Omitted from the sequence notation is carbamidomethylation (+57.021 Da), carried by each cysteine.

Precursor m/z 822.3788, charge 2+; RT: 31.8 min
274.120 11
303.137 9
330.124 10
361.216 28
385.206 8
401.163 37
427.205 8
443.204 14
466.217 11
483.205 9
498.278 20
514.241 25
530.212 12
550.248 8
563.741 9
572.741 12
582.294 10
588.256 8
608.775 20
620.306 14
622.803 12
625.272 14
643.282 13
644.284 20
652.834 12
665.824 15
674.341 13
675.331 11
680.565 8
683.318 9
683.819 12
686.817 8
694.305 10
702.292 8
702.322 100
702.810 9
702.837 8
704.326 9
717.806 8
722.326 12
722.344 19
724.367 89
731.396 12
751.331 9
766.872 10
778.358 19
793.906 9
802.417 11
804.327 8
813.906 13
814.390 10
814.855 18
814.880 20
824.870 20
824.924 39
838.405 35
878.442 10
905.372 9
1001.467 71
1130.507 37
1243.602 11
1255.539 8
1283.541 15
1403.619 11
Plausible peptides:
#1 AEAELEYNPEHVSR | 99%
Modifications: none | Elemental formula: C70H106N20O26 | Cleavages seen: 9 of 13 | Measured neutral mass: 1642.743 Da
Labelled peaks:
330.124 internal EAE
361.216 y3
401.163 b4
498.278 y4
514.241 b5
625.272 b6-18
643.282 b6
686.817 y11^2
722.344 y12^2
724.367 y6
778.358 y13-17^2
838.405 y7
1001.467 y8
1130.507 y9
1243.602 y10
1255.539 a11
1283.541 b11

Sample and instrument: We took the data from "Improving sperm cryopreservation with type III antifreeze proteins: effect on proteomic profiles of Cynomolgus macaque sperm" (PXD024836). Sample details: organism: Macaca fascicularis; material: sperm. Cleaved with trypsin. The mass spectrometer was timsTOF Pro.